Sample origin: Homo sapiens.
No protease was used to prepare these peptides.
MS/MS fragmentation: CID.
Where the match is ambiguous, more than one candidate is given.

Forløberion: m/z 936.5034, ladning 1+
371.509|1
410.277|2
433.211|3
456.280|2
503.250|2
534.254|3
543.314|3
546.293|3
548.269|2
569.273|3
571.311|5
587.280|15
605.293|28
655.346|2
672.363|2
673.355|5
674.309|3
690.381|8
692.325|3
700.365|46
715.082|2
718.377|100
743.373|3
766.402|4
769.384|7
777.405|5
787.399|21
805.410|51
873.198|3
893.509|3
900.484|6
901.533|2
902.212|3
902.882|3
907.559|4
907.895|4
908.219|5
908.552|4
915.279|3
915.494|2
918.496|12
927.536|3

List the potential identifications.
GLFDTAISL (confident, 99%)

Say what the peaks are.
718.38 b7 | 805.41 b8 | 700.37 b7-H2O | 605.29 b6 | 787.40 b8-H2O | 587.28 b6-H2O | 918.50 parent-H2O | 690.38 a7 | 766.40 y7 | 534.25 b5 | 433.21 b4

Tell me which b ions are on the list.
b4, b5, b6, b7 and b8.

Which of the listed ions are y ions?
y7.